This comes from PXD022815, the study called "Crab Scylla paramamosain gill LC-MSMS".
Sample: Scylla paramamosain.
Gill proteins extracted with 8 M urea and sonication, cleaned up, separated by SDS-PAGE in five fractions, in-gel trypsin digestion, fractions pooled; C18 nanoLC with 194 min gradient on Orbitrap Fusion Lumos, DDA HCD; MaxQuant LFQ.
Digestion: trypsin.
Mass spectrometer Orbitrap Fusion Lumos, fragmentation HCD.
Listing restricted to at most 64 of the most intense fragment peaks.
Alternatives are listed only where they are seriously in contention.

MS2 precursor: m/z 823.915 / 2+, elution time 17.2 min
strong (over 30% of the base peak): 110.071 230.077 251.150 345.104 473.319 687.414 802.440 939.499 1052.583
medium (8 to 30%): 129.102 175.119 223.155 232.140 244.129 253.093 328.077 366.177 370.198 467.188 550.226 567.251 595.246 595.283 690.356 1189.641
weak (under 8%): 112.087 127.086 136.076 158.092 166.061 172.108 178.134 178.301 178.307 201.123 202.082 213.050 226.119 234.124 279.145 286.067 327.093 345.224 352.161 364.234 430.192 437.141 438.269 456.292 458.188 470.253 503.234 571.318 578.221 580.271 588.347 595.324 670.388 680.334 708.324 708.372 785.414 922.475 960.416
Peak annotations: y1 175.119, y2 232.140, y3 345.224, y4 473.319, y5 588.347, y6 687.414, y7 802.440, y8 939.499, y8 2+ 470.253, y9 1052.583, y10 1189.641, y10 2+ 595.324, b2 230.077, b3 345.104, b4 458.188, b5 595.246, b6 708.324, b8 960.416, y1-NH3 158.092, y4-NH3 456.292, y5-NH3 571.318, y6-NH3 670.388, y7-NH3 785.414, y8-NH3 922.475, b2-NH3 213.050, b3-H2O 327.093, b3-NH3 328.077, b5-NH3 578.221, a2 202.082, a4 430.192, a5 567.251, a6 680.334, int. IH-CO 223.155, int. DK 244.129, int. IH 251.150, int. HD 253.093, int. HDV 352.161, int. IHL 364.234, int. DIH 366.177, int. HDVD 467.188, int. HLHD 503.234, imm(H) 110.071, imm(R-NH3) 112.087
Top hit: NDDIHLHDVDKIGR 99%
Mods: none | Elemental formula: C69H111N23O24 | Order not shown by the fragments: N1-D2